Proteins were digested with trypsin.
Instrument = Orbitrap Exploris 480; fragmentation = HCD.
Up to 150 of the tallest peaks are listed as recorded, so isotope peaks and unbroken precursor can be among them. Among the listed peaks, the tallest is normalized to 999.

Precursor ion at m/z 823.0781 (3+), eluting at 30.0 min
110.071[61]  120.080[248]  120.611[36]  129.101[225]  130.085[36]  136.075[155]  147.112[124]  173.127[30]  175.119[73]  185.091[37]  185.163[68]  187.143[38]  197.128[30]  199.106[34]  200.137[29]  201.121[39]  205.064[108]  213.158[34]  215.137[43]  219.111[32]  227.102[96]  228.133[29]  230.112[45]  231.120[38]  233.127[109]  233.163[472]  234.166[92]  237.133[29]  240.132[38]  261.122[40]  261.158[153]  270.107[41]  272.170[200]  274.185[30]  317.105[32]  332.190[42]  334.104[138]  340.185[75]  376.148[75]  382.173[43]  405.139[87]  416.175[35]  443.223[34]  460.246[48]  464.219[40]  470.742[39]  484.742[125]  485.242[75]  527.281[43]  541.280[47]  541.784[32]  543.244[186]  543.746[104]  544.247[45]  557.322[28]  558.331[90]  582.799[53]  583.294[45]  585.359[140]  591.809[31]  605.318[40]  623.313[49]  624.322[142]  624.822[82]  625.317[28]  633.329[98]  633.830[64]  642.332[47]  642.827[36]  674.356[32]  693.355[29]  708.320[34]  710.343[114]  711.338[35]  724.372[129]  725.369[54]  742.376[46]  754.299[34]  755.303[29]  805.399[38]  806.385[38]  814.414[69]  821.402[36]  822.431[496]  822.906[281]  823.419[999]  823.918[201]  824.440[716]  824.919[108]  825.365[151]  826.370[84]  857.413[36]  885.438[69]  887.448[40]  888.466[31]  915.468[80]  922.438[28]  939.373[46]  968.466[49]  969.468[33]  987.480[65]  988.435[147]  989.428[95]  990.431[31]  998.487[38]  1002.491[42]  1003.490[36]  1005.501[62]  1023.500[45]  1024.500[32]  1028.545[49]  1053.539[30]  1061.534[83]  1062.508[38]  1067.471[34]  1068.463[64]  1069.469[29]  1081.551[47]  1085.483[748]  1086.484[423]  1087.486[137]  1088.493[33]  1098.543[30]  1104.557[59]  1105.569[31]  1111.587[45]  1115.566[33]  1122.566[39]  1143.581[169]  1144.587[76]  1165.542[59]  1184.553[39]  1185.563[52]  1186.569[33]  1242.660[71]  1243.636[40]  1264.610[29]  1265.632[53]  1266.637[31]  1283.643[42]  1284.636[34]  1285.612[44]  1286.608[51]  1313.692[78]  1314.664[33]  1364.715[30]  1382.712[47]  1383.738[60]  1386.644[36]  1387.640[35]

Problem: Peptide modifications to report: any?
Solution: Negative.

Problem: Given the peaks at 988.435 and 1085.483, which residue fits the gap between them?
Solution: Taking the difference yields 97.048, in agreement with proline (P), residue mass 97.053.

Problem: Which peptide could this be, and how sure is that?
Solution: FITDKHPEITTVPYDSYQNAK
Assignment confidence: very strong, 99%

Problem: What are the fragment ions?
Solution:
- 147.112: y1
- 332.190: y3
- 460.246: y4
- 623.313: y5
- 710.343: y6
- 825.365: y7
- 988.435: y8
- 1085.483: y9
- 543.244: y9^2+
- 1184.553: y10
- 1285.612: y11
- 1386.644: y12
- 261.158: b2
- 605.318: b5
- 742.376: b6
- 968.466: b8
- 484.742: b8^2+
- 1081.551: b9
- 541.280: b9^2+
- 591.809: b10^2+
- 1283.643: b11
- 642.332: b11^2+
- 1382.712: b12
- 129.101: y1-18
- 130.085: y1-17
- 200.137: y2-18
- 201.121: y2-17
- 443.223: y4-17
- 1067.471: y9-18
- 1068.463: y9-17
- 806.385: y14-17^2+
- 987.480: y17-17^2+
- 724.372: b6-18
- 582.799: b10-18^2+
- 583.294: b10-17^2+
- 1265.632: b11-18
- 633.329: b11-18^2+
- 1364.715: b12-18
- 233.163: a2
- 187.143: IT-28 internal
- 197.128: VP internal
- 199.106: PE-28 internal
- 215.137: IT internal
- 227.102: PE internal
- 233.127: PY-28 internal
- 261.122: PY internal
- 340.185: PEI internal
- 376.148: PYD internal
- 754.299: PYDSYQ internal
- 110.071: H immonium
- 120.080: F immonium
- 136.075: Y immonium
- 234.166: a2 13C
- 485.242: b8^2+ 13C
- 541.784: b9^2+ 13C
- 543.746: y9^2+ 13C
- 544.247: y9^2+ 13C2
- 633.830: b11-18^2+ 13C
- 642.827: b11^2+ 13C
- 725.369: b6-18 13C
- 755.303: PYDSYQ internal 13C
- 826.370: y7 13C
- 969.468: b8 13C
- 1069.469: y9-17 13C
- 1086.484: y9 13C
- 1087.486: y9 13C2
- 1088.493: y9 13C3
- 1185.563: y10 13C
- 1186.569: y10 13C2
- 1266.637: b11-18 13C
- 1284.636: b11 13C
- 1286.608: y11 13C
- 1387.640: y12 13C
Apparently also in the isolation window: M[Oxidation]GEAVDLTNDPELVK (2+), giving b2 205.064, b3 334.104, b4 405.139, y5 585.359, y8 915.468, y10 1143.581, y12 1313.692